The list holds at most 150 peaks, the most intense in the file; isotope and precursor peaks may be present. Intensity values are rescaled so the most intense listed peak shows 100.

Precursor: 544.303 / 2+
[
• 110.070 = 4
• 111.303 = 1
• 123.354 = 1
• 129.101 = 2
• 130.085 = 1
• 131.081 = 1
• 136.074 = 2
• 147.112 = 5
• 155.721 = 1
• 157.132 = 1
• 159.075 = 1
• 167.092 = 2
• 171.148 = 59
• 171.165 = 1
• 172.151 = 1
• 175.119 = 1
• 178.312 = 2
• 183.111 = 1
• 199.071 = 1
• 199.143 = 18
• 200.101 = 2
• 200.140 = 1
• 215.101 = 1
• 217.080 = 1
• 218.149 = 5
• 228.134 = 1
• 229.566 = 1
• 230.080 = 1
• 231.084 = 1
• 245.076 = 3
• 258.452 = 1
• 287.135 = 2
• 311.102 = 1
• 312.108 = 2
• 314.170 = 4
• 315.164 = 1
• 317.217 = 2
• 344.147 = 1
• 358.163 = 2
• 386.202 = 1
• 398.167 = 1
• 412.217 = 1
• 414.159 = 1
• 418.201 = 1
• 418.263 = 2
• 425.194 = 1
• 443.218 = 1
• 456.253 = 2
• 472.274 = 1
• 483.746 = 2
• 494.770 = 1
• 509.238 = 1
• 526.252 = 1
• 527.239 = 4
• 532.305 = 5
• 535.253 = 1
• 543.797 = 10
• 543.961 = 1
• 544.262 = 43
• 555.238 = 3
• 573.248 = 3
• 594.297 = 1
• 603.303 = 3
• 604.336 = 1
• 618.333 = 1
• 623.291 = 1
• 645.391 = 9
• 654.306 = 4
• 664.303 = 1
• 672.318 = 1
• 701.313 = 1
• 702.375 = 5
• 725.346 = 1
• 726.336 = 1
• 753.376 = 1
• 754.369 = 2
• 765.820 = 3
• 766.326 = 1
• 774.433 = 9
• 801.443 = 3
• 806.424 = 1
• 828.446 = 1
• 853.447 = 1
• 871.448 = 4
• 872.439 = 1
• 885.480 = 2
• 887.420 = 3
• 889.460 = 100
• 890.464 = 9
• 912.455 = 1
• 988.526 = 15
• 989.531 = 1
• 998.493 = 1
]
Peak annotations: 129.101 = y1-H2O, 130.085 = y1-NH3, 147.112 = y1, 171.148 = a2, 172.151 = a2 iso1, 199.143 = b2, 200.140 = y2-H2O, 215.101 = VD internal, 217.080 = DE-CO internal, 218.149 = y2, 228.134 = LN internal, 245.076 = DE internal, 314.170 = b3, 315.164 = NTV internal, 317.217 = y3, 386.202 = NTVA internal, 418.263 = y4, 494.770 = y9^2, 532.305 = y5, 645.391 = y6, 753.376 = b7-H2O, 774.433 = y7, 871.448 = y8-H2O, 872.439 = y8-NH3, 889.460 = y8, 890.464 = y8 iso1, 988.526 = y9, 989.531 = y9 iso1
Leading candidate: VVDELNTVAK
Confidence in the match: 0.99
Modifications: none; Matched intensity: 64%; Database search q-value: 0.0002; Source protein: BY PROTMAP: gi|472581341|gb|EMS19080.1| tubulin folding cofactor C [Rhodosporidium toruloides NP11] gi|647395474|emb|CDR36914.1| RHTO0S02e08460g1_1 [Rhodosporidium toruloides] (FGENESH: predicted gene_8.222, A0A0K3CMU9); Organism: Rhodotorula toruloides; Measured neutral mass: 1086.591 Da

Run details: Species in the dataset: Yarrowia lipolytica and Rhodotorula toruloides. Conditions of this sample: strain: IFO0880; material: cells; method: label-free data-dependent acquisition, Orbitrap Fusion Lumos. The protease used was trypsin. Fragmented by HCD.